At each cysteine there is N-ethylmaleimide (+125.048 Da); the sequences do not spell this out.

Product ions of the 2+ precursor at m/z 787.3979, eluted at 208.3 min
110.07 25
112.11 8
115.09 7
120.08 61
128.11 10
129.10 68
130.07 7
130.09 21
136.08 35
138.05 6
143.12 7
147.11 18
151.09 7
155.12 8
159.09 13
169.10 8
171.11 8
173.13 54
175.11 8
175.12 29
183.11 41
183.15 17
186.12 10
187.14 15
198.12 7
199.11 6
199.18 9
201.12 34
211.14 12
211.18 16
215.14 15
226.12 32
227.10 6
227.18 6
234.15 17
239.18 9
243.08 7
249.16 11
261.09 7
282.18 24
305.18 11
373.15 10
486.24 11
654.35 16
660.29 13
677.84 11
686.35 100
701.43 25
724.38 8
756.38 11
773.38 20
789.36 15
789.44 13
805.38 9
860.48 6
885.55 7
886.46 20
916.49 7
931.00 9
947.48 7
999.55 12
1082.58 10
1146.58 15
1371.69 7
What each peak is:
* 175.12 = y1 +R
* 660.29 = y4 +CAW
* 773.38 = y5 +L
* 886.46 = y6 +L
* 999.55 = y7 +I
* 1146.58 = y8 +M(ox)
* 1371.69 = y10 +PQ
* 686.35 = y10++
* 1082.58 = y8-CH4SO
* 654.35 = y10-CH4SO++
* 677.84 = y10-NH3++
* 175.11 = a2
* 373.15 = internal PQM(ox)
* 486.24 = internal PQM(ox)I
* 159.09 = immonium W
Candidate: TTPQM(ox)ILLCAWR, 99%
Chemical formula: C70H112N18O19S2
Monoisotopic mass: 1572.7793 Da
Precursor error: +1.3 ppm
Explained intensity: 27%
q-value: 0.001
Source protein: tRNA (32-2'-O)-methyltransferase regulator THADA (THADA, Q9VWB9)
Residues: 897-908
Species: Drosophila melanogaster

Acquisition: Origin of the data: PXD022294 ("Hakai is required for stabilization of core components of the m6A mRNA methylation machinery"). Species: Drosophila melanogaster. Recorded for this sample: strain: S2R+; material: cells; genotype: control knockdown (lacZ dsRNA). Proteolysis: trypsin. Spectra were recorded on Q Exactive Plus using HCD fragmentation.